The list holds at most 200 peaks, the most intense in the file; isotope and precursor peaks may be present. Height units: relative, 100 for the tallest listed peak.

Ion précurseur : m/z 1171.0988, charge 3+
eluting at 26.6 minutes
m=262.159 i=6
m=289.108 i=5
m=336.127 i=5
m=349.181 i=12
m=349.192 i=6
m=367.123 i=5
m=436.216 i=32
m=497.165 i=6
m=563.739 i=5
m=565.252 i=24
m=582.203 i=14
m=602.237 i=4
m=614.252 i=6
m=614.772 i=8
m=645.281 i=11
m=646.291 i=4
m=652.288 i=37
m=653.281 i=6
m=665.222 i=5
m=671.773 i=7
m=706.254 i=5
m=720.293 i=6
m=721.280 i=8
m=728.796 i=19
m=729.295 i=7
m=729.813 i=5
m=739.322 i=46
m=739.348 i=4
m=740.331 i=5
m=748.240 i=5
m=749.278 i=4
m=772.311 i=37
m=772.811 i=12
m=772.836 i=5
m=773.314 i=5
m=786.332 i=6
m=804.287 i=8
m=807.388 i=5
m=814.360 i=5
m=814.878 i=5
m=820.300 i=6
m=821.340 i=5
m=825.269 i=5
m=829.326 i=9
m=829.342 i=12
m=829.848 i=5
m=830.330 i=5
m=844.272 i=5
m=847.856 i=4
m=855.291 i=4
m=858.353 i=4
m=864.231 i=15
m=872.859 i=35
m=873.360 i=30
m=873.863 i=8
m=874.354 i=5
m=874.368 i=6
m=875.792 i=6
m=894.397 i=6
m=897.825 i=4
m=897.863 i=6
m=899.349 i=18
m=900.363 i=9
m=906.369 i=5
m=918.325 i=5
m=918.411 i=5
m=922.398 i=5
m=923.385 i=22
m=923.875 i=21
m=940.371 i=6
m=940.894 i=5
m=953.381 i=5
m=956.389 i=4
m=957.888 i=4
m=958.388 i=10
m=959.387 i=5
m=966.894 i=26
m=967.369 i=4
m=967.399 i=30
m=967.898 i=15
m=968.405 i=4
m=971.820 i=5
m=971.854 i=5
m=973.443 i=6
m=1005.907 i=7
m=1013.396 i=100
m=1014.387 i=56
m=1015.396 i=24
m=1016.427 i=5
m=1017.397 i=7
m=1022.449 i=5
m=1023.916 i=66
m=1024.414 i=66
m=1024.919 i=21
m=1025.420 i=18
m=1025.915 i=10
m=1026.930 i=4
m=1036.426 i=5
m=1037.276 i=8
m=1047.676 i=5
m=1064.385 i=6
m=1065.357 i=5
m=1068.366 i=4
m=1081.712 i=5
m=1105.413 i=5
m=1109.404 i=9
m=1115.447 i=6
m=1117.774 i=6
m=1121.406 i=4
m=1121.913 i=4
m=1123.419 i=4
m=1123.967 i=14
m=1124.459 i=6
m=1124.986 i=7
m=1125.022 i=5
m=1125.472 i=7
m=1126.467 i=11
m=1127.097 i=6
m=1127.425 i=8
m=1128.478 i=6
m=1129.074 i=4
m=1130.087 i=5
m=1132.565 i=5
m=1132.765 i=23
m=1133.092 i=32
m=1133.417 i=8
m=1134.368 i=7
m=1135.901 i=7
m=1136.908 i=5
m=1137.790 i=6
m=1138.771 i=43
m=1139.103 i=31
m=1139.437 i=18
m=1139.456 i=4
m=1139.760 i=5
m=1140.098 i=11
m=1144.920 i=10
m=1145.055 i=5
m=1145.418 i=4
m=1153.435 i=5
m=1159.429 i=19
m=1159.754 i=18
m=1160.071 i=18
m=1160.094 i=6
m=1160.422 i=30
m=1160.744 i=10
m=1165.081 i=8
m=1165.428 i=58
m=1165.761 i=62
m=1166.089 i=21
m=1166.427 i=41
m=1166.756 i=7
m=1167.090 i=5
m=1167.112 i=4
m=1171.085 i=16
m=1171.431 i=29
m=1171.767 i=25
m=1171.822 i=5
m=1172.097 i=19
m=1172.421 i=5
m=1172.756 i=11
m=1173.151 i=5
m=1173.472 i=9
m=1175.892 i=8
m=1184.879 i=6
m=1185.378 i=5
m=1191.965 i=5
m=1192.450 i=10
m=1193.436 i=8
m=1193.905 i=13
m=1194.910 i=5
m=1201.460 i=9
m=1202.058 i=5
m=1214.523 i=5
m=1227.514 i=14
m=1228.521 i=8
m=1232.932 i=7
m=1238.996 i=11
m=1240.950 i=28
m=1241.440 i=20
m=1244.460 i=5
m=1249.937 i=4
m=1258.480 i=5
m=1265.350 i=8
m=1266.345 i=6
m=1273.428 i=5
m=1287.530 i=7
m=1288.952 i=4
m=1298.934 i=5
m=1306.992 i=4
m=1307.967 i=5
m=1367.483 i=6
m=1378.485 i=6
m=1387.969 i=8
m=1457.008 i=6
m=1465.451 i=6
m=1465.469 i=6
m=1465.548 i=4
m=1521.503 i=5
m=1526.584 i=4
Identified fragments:
mz,ion
349.181,y3
436.216,y4
565.252,y5
652.288,y6
739.322,y7
899.349,y8
1013.396,y9
1126.467,y10
563.739,y10^2
1227.514,y11
671.773,y12^2
728.796,y13^2
772.311,y14^2
829.342,y15^2
872.859,y16^2
923.385,y17^2
966.894,y18^2
1023.916,y19^2
1123.967,y21^2
1465.548,y27^2
582.203,b5
864.231,b7
1265.350,b11
1465.469,b13
720.293,y13-NH3^2
1526.584,y14-NH3
957.888,y18-H2O^2
958.388,y18-NH3^2
1115.447,y21-NH3^2
1287.530,y24-NH3^2
1457.008,y27-NH3^2
1367.483,b13-H3PO4
1165.081,precursor-H2O^3
1165.428,precursor-NH3^3
729.295,y13^2+i
740.331,y7+i
772.811,y14^2+i
773.314,y14^2+2i
829.848,y15^2+i
873.360,y16^2+i
873.863,y16^2+2i
874.368,y16^2+3i
967.399,y18^2+i
967.898,y18^2+2i
968.405,y18^2+3i
1024.414,y19^2+i
1024.919,y19^2+2i
1025.420,y19^2+3i
1165.761,precursor-NH3^3+i
1166.089,precursor-NH3^3+2i
1166.427,precursor-NH3^3+3i
1228.521,y11+i
1266.345,b11+i
Call: SESDYS(+79.97)DGDNDSINSTSNSNDTINC(+57.02)SSESSSR (likely, 70%) or SES(+79.97)DYSDGDNDSINSTSNSNDTINC(+57.02)SSESSSR (long shot, 15%) or S(+79.97)ESDYSDGDNDSINSTSNSNDTINC(+57.02)SSESSSR (long shot, 10%)
The peaks do not settle the modification site.
From protein: IQ motif and SEC7 domain-containing protein 1 (IQSEC1, Q6DN90)
Residues: 461-492
Species: Homo sapiens
Precursor neutral mass: 3510.275 Da

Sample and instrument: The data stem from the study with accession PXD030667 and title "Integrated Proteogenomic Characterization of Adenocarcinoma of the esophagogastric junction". Organism: Homo sapiens. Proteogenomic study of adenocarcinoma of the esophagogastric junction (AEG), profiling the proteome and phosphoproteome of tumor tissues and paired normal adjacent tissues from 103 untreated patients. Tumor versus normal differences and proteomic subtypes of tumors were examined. Digest: trypsin. Which instrument? autoflex.